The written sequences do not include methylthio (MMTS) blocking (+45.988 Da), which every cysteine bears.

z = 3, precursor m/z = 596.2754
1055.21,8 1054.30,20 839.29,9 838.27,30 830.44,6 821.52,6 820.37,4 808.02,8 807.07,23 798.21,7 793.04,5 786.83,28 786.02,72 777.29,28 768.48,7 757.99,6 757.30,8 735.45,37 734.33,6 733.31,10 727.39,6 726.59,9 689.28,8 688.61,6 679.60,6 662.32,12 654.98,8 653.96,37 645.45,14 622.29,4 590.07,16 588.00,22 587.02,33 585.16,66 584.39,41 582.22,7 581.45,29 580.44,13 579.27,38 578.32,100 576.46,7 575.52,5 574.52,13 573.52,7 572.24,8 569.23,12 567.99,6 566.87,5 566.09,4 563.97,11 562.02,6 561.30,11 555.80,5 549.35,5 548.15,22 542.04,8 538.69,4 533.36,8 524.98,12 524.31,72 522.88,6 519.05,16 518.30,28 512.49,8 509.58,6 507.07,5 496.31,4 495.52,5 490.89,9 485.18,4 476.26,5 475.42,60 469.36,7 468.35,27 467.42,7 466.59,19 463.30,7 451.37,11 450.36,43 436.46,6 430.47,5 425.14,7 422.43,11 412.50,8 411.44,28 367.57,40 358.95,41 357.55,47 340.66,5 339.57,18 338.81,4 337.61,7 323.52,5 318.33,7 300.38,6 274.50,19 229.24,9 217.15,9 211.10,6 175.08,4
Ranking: {"SETYKNDTDANHHVR": 0.99}
Elemental formula: C73H111N25O28 | Mass error: +0.7 ppm | Intensity explained: 28% | Cleavages seen: 9 of 14 | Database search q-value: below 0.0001 | Species: Bemisia tabaci | Precursor neutral mass: 1785.804 Da
Assigned peaks: 175.08 is y1, 548.15 is y4, 662.32 is y5, 733.31 is y6, 475.42 is y8++, 653.96 is y11++, 735.45 is y12++, 786.02 is y13++, 524.31 is y13+++, 217.15 is b2, 838.27 is b7, 1054.30 is b9, 757.30 is b13++, 807.07 is b14++, 549.35 is y4 iso1, 734.33 is y6 iso1, 839.29 is b7 iso1, 1055.21 is b9 iso1

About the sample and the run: Species: Bemisia tabaci. Sample conditions: material: whole adult insects; medium: cotton seedlings. The digesting enzyme was trypsin. Measurements were performed with LTQ Orbitrap Velos as the instrument. Fragments were measured at unit resolution, so match them within 0.5 m/z.